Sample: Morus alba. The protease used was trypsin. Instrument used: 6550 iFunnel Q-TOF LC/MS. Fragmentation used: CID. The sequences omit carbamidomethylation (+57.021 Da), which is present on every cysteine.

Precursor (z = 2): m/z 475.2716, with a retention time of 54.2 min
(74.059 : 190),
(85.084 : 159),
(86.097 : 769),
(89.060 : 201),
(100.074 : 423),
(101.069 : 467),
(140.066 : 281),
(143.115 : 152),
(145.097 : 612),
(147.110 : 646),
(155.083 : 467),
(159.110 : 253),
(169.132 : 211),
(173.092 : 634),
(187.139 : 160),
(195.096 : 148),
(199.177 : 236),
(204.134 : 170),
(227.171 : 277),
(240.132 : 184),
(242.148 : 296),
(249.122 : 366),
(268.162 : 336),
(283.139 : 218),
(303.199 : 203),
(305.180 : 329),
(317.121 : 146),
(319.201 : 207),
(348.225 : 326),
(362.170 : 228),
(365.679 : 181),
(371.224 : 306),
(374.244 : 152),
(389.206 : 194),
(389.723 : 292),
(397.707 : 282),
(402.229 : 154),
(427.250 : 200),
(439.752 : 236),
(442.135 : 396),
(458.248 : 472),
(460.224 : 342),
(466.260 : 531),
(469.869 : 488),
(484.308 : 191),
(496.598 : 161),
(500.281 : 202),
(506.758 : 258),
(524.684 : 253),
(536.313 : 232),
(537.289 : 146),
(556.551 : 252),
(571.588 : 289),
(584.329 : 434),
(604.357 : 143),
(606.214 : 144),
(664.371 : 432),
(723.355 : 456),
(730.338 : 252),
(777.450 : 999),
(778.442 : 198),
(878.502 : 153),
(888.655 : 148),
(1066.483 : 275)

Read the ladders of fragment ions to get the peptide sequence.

Precursor neutral mass is 948.529 Da (m/z 475.2716, charge state 2+).

y ladder (C-terminus first), start = water + proton (19.018):
y1 147.110: +128.092 = K
y(n) 536.313: +389.203 = a gap, not read here
y(n) 664.371: +128.058 = Q
y(n) 777.450: +113.079 = L/I
y(n) 878.502: +101.052 = T
MH+ exceeds the last y ion by 71.03, corresponding to A

Partial sequence: ATLQ<gap 389.203>K. L is written for L/I.

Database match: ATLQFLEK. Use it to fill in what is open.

FLE weighs 389.195, for the gap of 389.203.
Calculated mass 948.528 Da; observed 948.529 Da.

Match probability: 0.98
Peak identities: 74.059: T immonium; 86.097: L/I immonium; 145.097: a2; 147.110: y1; 155.083: b2-H2O; 173.092: b2; 268.162: b3-H2O; 371.224: y3-H2O; 439.752: y7++; 466.260: prec-H2O++; 536.313: y4; 664.371: y5; 777.450: y6; 878.502: y7